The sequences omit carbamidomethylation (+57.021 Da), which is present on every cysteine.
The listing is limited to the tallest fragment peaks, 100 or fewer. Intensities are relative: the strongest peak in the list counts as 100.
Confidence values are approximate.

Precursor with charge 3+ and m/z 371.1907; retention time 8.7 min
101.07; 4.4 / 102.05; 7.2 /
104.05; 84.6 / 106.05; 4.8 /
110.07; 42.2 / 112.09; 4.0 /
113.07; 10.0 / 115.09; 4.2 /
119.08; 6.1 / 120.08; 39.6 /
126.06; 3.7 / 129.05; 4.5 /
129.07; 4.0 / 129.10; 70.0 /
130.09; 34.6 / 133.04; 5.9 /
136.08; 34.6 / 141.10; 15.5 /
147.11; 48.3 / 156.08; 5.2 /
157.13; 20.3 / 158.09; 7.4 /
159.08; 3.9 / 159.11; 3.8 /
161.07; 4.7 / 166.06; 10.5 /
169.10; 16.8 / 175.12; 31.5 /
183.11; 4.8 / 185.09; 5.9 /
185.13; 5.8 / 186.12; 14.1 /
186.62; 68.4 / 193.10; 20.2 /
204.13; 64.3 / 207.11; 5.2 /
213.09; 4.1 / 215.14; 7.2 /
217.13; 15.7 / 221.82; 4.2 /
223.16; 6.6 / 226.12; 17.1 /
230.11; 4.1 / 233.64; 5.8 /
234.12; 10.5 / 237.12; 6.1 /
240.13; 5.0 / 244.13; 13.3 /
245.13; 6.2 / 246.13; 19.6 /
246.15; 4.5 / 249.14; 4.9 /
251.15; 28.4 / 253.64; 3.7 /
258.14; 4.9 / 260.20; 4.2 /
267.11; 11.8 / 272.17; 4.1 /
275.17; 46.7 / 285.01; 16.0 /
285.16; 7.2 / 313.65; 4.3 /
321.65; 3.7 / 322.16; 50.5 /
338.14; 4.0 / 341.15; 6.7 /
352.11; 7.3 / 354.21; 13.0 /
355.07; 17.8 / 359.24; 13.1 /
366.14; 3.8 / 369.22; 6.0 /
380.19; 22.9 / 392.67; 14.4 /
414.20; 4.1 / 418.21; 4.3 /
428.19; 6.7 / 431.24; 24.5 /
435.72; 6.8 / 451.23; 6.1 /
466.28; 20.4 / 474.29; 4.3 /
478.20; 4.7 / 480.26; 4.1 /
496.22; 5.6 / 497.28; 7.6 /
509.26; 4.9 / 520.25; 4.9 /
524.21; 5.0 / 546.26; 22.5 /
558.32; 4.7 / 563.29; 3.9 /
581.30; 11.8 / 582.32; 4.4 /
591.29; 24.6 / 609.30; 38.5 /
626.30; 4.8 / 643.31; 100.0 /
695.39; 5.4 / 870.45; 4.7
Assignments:
m/z 147.11: y1 +K
m/z 204.13: y2 +G
m/z 275.17: y3 +A
m/z 186.62: y4^2 +P
m/z 251.15: b2 +IH
m/z 380.19: b3 +E
m/z 451.23: b4 +A
m/z 226.12: b4^2
m/z 609.30: b6 +TG
m/z 129.10: y1-H2O
m/z 130.09: y1-NH3
m/z 186.12: y2-H2O
m/z 258.14: y3-NH3
m/z 354.21: y4-H2O
m/z 322.16: y7-H2O^2
m/z 591.29: b6-H2O
m/z 223.16: a2
m/z 581.30: a6
m/z 101.07: int(AG-CO)
m/z 129.07: int(AG)
m/z 141.10: int(PA-CO)
m/z 159.08: int(TG)
m/z 169.10: int(PA)
m/z 230.11: int(ATG)
m/z 267.11: int(HE)
m/z 338.14: int(HEA)
m/z 102.05: immonium E
m/z 104.05: immonium M
m/z 110.07: immonium H
Assignment: IHEATGMPAGK [99%]
Mods: none | Calculated mass: 1110.5492 Da | Precursor error: +1.0 ppm | Share of listed intensity explained: 52% | Bonds covered: 8 of 10 | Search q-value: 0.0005 | Organism: Homo sapiens | Neutral mass: 1110.550 Da | Order taken from the database: I1-H2, T5-G6

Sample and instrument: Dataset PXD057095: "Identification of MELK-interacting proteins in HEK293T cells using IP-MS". Sample organism: Homo sapiens. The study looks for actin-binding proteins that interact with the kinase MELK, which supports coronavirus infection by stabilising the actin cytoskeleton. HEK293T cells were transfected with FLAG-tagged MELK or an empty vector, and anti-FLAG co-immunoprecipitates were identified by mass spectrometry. The sample: strain: HEK293T; material: cell lysate; extract: anti-FLAG immunoprecipitate, 3×FLAG peptide eluate; time: 48 h after transfection. Digested with trypsin. Setup: Q Exactive HF, HCD.